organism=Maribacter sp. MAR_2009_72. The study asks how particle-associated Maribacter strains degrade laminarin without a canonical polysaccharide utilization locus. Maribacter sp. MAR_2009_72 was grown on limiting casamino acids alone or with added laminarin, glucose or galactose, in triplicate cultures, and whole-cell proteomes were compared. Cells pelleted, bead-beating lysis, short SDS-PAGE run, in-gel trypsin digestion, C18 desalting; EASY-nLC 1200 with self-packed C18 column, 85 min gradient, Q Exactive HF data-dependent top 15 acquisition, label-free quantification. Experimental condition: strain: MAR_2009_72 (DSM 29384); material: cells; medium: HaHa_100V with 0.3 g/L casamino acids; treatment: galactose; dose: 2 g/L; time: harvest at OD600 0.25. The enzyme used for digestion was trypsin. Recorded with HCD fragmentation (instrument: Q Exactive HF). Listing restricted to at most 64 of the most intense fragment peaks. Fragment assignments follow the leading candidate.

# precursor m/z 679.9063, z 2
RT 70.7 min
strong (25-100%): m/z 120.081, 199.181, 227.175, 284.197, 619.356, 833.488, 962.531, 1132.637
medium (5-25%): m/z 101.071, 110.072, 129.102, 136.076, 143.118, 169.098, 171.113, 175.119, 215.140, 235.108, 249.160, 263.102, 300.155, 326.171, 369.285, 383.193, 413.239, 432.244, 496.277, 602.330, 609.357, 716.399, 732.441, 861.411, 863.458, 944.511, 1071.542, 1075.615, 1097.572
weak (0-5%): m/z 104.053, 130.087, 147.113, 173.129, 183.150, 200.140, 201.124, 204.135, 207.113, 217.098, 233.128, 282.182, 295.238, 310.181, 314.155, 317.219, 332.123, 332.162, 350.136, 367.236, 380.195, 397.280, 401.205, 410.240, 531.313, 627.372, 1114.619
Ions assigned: 175.119 is y1 +R; 619.356 is y5; 732.441 is y6 +I; 833.488 is y7 +T; 962.531 is y8 +E; 1075.615 is y9 +L; 1132.637 is y10 +G; 227.175 is b2 +LL; 284.197 is b3 +G; 397.280 is b4 +L; 627.372 is b6 +ET; 602.330 is y5-NH3; 1114.619 is y10-H2O; 609.357 is b6-H2O; 199.181 is a2; 369.285 is a4; 143.118 is internal-LG-CO; 169.098 is internal-PA; 171.113 is internal-LG; 207.113 is internal-AY-CO; 215.140 is internal-TI; 235.108 is internal-AY; 282.182 is internal-IPA; 300.155 is internal-GLE; 332.162 is internal-PAY; 401.205 is internal-GLET; 413.239 is internal-LGLE; 136.076 is imm. Y
Best match: LLGLETIPAYIR
Estimated probability: 0.99
Formula: C64H107N15O17; Monoisotopic mass: 1357.7969 Da; Precursor error: +0.8 ppm; Share of listed intensity explained: 73%; Bonds covered: 7 of 11; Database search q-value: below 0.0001; Measured neutral mass: 1357.798 Da; Residues whose order the peaks leave open: P8-I11